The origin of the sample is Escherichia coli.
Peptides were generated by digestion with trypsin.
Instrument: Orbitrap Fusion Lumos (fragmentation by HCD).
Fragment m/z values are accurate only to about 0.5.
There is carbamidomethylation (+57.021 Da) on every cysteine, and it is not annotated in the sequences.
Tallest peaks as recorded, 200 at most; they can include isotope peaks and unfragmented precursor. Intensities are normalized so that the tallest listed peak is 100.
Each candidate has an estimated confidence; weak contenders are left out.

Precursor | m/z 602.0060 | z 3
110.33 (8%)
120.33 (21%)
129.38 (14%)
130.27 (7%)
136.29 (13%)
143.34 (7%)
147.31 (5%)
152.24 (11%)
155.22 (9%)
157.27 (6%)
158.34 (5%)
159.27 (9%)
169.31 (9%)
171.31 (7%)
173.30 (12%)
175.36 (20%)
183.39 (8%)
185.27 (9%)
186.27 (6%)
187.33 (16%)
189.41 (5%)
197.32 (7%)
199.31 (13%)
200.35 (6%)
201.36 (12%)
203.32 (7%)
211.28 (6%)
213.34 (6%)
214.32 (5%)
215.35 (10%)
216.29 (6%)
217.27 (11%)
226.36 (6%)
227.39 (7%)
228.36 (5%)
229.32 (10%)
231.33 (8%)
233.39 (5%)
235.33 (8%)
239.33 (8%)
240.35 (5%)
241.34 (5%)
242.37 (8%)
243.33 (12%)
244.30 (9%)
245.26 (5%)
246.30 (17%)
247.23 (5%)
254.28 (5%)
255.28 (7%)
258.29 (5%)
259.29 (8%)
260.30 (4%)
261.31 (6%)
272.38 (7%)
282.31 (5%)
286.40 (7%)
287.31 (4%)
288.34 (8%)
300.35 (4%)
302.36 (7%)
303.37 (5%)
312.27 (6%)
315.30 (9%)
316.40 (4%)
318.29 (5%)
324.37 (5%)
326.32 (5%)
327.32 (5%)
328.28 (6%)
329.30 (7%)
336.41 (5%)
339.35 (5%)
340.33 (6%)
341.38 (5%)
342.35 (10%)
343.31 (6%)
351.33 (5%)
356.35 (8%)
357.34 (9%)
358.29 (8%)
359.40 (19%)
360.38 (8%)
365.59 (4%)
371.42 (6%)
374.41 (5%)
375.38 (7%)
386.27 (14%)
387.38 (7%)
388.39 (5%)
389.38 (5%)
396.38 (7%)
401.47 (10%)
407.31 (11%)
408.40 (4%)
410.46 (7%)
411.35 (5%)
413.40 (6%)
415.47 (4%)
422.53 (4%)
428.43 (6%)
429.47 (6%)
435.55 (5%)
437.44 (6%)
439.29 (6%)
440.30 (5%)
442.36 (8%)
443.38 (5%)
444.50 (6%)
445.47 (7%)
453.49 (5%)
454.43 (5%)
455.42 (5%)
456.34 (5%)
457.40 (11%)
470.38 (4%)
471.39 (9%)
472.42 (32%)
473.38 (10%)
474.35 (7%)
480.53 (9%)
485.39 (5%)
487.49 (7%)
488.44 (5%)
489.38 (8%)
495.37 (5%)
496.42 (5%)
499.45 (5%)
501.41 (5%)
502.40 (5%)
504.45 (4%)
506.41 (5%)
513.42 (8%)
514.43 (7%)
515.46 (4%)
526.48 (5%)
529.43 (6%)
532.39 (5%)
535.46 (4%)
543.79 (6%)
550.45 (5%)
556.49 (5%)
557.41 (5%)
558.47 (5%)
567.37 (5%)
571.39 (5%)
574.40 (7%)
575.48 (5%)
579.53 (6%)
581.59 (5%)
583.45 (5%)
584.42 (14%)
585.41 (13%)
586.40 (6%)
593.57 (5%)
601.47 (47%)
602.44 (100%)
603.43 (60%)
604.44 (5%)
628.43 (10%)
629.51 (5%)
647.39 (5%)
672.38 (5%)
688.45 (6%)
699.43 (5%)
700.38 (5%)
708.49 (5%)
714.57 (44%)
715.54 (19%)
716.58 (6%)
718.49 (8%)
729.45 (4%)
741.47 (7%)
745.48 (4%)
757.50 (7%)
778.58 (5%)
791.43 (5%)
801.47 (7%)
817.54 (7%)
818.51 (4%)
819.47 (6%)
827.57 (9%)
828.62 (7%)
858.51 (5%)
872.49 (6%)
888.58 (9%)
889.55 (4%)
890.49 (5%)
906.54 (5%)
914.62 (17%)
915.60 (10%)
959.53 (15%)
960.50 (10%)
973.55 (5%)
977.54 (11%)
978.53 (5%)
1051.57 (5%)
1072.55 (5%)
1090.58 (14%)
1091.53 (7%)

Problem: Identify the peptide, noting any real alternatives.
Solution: APHTPVDTASLLELLAR [secure, 99%]

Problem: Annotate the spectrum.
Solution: 175.36 y1 | 246.30 y2 | 359.40 y3 | 407.31 b4 | 410.46 b8++ | 472.42 y4 | 473.38 y4 iso1 | 489.38 b10++ | 584.42 y5-NH3 | 714.57 y6 | 715.54 y6 iso1 | 718.49 b7 | 819.47 b8 | 827.57 y7 | 890.49 b9 | 914.62 y8 | 915.60 y8 iso1 | 959.53 b10-H2O | 960.50 b10-H2O iso1 | 977.54 b10 | 978.53 b10 iso1 | 1090.58 b11 | 1091.53 b11 iso1

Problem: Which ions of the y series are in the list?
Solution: y1, y2, y3, y4, y6, y7 and y8.